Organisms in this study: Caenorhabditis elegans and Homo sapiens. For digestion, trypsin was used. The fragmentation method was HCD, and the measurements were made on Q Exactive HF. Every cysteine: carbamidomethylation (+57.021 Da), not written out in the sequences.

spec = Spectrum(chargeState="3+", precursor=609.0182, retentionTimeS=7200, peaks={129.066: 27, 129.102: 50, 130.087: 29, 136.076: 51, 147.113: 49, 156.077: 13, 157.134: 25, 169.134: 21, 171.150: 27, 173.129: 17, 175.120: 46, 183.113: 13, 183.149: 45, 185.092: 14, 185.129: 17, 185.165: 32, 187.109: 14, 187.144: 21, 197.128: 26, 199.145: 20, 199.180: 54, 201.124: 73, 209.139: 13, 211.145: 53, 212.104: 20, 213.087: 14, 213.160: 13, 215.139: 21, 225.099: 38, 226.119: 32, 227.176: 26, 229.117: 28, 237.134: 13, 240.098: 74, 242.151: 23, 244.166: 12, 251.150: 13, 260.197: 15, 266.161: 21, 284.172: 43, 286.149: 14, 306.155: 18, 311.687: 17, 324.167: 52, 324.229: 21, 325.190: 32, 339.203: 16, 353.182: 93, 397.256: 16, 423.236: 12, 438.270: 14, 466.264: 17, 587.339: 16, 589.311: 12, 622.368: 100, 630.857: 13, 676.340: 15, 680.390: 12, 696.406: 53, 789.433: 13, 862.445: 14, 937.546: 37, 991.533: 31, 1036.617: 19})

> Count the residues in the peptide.
It contains 16 residues.

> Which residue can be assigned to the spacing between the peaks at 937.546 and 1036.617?
They sit 99.071 apart, and that matches valine (V) (residue mass 99.068).

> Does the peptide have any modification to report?
Yes, modified as follows: cyclisation to pyroglutamate on the N-terminus.

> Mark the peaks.
- 147.11: y1 +K
- 284.17: y2 +H
- 397.26: y3 +I
- 622.37: y5 +PQ
- 311.69: y5²⁺
- 937.55: y8 +TTI
- 1036.62: y9 +V
- 587.34: y10²⁺ +H
- 630.86: y11²⁺ +S
- 680.39: y12²⁺ +V
- 240.10: b2 +(pyro)-QQ
- 353.18: b3 +L
- 466.26: b4 +I
- 789.43: b7 +VSH
- 129.10: y1-H2O
- 130.09: y1-NH3
- 266.16: y2-H2O
- 212.10: a2
- 325.19: a3
- 438.27: a4
- 306.16: int(VSH-H2O)
- 324.17: int(VSH)
- 339.20: int(IPQ)
- 423.24: int(VSHV)

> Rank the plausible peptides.
(pyro)-QQLIVSHVTTIPQIHK (confidence 99%)

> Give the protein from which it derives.
Late endosomal/lysosomal adaptor and MAPK and MTOR activator 5 (lmtr-3, Q8WQG5, Caenorhabditis elegans), residues 46 to 61.

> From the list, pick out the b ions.
b2, b3, b4 and b7.